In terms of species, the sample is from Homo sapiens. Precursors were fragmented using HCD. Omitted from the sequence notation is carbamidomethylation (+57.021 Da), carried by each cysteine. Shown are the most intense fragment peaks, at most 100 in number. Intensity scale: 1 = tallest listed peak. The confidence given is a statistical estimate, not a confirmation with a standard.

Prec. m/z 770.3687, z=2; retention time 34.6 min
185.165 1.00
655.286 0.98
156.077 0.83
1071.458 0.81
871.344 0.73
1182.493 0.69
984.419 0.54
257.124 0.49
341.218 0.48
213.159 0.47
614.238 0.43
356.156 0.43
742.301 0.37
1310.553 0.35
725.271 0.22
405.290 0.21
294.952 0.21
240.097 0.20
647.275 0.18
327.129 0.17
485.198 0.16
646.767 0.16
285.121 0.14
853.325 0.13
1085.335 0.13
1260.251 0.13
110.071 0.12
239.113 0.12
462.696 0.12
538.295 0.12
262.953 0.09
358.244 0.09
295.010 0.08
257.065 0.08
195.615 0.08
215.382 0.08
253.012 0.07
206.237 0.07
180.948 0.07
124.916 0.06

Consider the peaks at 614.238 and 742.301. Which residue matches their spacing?
The gap amounts to 128.063; the matching residue is glutamine (Q) at residue mass 128.059.

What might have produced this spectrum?
VIQQSLEQEEAEH
Reliability: 0.99
Runners-up: -

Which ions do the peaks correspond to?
{"y1 +H": 156.077, "y2 +E": 285.121, "y3 +A": 356.156, "y4 +E": 485.198, "y5 +E": 614.238, "y6 +Q": 742.301, "y7 +E": 871.344, "y8 +L": 984.419, "y9 +S": 1071.458, "b2 +VI": 213.159, "b3 +Q": 341.218, "y6-NH3": 725.271, "y7-H2O": 853.325, "y10-NH3": 1182.493, "y11-NH3": 1310.553, "y11-H2O++": 655.286, "b5-H2O": 538.295, "a2": 185.165, "int. QQ": 257.124, "immonium H": 110.071}

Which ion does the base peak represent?
m/z: 185.165 | Ion: a2 | Description: the first 2 residues (VI), charge 1+, minus CO